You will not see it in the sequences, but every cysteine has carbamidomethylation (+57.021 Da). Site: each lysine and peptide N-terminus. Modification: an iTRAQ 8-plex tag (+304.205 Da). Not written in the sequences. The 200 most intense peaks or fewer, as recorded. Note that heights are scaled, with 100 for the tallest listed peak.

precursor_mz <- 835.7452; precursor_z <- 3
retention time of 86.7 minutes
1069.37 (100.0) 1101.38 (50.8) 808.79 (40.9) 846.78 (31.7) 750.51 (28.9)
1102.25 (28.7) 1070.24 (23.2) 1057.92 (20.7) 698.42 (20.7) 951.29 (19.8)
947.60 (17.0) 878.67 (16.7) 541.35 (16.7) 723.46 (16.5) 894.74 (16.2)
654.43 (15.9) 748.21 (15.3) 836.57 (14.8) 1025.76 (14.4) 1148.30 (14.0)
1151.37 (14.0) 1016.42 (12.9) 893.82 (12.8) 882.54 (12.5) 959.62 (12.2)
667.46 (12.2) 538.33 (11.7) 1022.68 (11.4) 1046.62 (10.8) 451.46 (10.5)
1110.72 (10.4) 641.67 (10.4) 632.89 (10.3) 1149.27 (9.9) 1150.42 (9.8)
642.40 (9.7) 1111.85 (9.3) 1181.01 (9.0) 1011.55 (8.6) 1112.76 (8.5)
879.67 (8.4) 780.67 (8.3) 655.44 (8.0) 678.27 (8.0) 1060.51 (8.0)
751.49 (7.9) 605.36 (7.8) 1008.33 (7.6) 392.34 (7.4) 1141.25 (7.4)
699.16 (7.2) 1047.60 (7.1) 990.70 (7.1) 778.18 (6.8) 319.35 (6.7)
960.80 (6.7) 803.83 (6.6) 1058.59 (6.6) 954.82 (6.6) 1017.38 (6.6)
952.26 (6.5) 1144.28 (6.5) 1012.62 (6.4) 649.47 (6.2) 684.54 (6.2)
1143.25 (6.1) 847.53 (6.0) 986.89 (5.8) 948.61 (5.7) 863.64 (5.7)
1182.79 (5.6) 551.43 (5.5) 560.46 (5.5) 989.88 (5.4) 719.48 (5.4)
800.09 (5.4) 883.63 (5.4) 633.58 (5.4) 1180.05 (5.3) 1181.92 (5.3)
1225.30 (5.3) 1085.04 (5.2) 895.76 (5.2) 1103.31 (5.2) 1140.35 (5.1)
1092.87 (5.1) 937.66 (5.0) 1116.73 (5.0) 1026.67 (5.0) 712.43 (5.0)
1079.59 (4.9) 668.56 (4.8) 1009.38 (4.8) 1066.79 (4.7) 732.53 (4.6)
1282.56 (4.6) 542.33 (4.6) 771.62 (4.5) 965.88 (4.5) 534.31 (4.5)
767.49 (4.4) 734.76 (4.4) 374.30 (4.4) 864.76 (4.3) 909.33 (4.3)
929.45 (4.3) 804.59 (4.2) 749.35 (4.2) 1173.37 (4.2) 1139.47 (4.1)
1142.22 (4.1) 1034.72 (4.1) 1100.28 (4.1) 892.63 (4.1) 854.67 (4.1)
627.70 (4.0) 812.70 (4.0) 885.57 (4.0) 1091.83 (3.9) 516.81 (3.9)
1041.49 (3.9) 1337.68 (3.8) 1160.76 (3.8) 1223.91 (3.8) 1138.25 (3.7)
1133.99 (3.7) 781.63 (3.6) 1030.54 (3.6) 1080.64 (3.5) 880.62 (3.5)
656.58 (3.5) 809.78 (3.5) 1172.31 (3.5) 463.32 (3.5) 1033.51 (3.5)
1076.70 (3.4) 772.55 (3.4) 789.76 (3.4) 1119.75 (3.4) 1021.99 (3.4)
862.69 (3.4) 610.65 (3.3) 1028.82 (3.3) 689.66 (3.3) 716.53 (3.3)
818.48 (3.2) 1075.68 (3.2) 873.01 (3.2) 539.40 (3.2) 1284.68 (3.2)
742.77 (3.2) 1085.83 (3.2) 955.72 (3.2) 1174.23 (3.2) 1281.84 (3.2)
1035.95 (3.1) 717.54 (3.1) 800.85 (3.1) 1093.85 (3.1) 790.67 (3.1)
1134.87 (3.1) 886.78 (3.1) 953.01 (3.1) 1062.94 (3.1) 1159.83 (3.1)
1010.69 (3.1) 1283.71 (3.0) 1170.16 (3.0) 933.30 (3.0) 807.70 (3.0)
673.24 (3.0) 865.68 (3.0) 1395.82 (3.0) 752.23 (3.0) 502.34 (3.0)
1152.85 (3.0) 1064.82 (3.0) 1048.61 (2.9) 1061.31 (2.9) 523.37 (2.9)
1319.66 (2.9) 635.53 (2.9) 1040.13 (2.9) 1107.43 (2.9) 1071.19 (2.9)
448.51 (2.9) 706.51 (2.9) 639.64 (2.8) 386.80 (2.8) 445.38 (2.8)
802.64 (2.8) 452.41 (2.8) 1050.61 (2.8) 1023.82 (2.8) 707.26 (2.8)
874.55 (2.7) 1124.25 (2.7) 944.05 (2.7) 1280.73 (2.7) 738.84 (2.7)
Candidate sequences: no peptide assigned
Neutral mass: 2504.214 Da

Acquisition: Organism of origin: Rattus rattus. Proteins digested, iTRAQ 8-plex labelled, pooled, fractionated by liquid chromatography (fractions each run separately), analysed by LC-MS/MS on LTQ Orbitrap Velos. Sample details: material: INS-1E insulinoma cells; strain: INS-1E. Peptides were produced with trypsin as the protease. These are CID spectra acquired on LTQ Orbitrap Velos. Low-resolution MS/MS; allow 0.5 m/z on fragment masses.